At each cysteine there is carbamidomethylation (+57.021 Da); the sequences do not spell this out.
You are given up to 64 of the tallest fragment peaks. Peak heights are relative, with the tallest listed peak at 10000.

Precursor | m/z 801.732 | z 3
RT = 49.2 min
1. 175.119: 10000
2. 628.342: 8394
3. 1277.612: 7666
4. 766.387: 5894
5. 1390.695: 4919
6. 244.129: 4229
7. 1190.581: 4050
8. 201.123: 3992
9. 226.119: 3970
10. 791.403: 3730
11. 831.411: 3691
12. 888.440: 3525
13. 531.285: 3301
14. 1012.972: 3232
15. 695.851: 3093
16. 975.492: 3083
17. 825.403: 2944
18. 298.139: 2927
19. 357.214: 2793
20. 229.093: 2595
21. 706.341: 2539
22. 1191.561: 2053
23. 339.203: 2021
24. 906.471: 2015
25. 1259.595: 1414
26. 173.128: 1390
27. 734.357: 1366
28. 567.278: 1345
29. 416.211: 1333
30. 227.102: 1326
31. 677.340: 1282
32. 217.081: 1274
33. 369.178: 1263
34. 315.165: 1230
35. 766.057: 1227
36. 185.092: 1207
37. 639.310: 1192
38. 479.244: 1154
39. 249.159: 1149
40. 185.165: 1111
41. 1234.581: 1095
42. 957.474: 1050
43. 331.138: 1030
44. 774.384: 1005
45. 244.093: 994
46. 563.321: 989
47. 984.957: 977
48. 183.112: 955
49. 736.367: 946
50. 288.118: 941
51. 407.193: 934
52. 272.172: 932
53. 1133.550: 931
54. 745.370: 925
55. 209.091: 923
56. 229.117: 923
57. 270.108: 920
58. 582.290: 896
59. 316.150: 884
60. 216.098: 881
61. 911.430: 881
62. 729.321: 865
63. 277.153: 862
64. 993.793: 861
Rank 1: KVFDKYMTISGFQ[Ammonia-loss]IEETIDR
Probability: 35%
Measured neutral mass: 2402.174 Da
Peak labels:
1. 175.119: 10000 y_1
2. 628.342: 8394 unassigned
3. 1277.612: 7666 y_11
4. 766.387: 5894 unassigned
5. 1390.695: 4919 y_12
6. 244.129: 4229 y_4-NH3++
7. 1190.581: 4050 y_10
8. 201.123: 3992 unassigned
9. 226.119: 3970 unassigned
10. 791.403: 3730 unassigned
11. 831.411: 3691 unassigned
12. 888.440: 3525 unassigned
13. 531.285: 3301 unassigned
14. 1012.972: 3232 unassigned
15. 695.851: 3093 y_12++
16. 975.492: 3083 unassigned
17. 825.403: 2944 unassigned
18. 298.139: 2927 unassigned
19. 357.214: 2793 unassigned
20. 229.093: 2595 unassigned
21. 706.341: 2539 unassigned
22. 1191.561: 2053 unassigned
23. 339.203: 2021 unassigned
24. 906.471: 2015 unassigned
25. 1259.595: 1414 y_11-H2O
26. 173.128: 1390 unassigned
27. 734.357: 1366 unassigned
28. 567.278: 1345 y_9++
29. 416.211: 1333 unassigned
30. 227.102: 1326 unassigned
31. 677.340: 1282 unassigned
32. 217.081: 1274 unassigned
33. 369.178: 1263 unassigned
34. 315.165: 1230 unassigned
35. 766.057: 1227 unassigned
36. 185.092: 1207 unassigned
37. 639.310: 1192 y_11++
38. 479.244: 1154 unassigned
39. 249.159: 1149 unassigned
40. 185.165: 1111 unassigned
41. 1234.581: 1095 unassigned
42. 957.474: 1050 y_16++
43. 331.138: 1030 unassigned
44. 774.384: 1005 unassigned
45. 244.093: 994 unassigned
46. 563.321: 989 unassigned
47. 984.957: 977 unassigned
48. 183.112: 955 unassigned
49. 736.367: 946 unassigned
50. 288.118: 941 unassigned
51. 407.193: 934 int. DKY
52. 272.172: 932 unassigned
53. 1133.550: 931 y_9
54. 745.370: 925 unassigned
55. 209.091: 923 unassigned
56. 229.117: 923 unassigned
57. 270.108: 920 unassigned
58. 582.290: 896 unassigned
59. 316.150: 884 unassigned
60. 216.098: 881 unassigned
61. 911.430: 881 unassigned
62. 729.321: 865 unassigned
63. 277.153: 862 unassigned
64. 993.793: 861 unassigned

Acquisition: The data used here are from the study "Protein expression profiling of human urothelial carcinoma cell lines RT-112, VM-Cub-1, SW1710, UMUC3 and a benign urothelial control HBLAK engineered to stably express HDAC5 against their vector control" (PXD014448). Organism(s): Homo sapiens. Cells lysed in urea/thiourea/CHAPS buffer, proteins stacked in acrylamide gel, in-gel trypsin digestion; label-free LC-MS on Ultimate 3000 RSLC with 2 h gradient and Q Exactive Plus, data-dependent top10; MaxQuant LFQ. Digestion was done with trypsin. The fragments were produced by HCD.